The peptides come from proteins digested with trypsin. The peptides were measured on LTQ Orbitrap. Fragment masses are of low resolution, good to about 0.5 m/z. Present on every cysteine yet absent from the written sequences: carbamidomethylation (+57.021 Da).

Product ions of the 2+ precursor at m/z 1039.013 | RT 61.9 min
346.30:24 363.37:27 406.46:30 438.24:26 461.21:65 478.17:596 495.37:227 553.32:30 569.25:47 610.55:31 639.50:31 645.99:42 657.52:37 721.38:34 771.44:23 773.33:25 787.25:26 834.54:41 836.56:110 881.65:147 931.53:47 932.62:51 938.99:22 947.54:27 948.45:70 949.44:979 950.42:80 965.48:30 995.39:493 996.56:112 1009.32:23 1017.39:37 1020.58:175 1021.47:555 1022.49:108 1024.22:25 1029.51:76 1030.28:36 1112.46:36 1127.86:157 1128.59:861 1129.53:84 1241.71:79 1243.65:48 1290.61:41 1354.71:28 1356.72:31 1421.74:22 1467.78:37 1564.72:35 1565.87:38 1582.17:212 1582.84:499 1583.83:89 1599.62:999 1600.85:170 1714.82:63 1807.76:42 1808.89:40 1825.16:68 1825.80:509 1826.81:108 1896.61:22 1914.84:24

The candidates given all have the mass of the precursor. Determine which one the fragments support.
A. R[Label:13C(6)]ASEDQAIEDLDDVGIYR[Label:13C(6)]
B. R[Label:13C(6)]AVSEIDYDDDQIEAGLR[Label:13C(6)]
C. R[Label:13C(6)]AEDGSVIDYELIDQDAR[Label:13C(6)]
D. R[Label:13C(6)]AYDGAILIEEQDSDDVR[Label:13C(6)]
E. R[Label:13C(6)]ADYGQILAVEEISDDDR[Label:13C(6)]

C, i.e. R[Label:13C(6)]AEDGSVIDYELIDQDAR[Label:13C(6)]. The number of matched b and y ions is 4 for A, 5 for B, 23 for C, 5 for D and 5 for E.

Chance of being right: 99%
Peaks accounted for:
346.30 b3-NH3
363.37 b3
461.21 b4-NH3
478.17 b4
495.37 y4
610.55 y5
721.38 b7
834.54 b8
836.56 y7
931.53 b9-H2O
932.62 b9-NH3
947.54 y8-H2O
948.45 y8-NH3
949.44 b9
950.42 b9+i
965.48 y8
1112.46 b10
1128.59 y9
1129.53 y9+i
1241.71 b11
1243.65 y10
1354.71 b12
1356.72 y11
1467.78 b13
1564.72 b14-H2O
1565.87 b14-NH3
1582.84 b14
1583.83 b14+i
1599.62 y14
1714.82 y15
1807.76 b16-H2O
1825.80 b16
1826.81 b16+i
1914.84 y17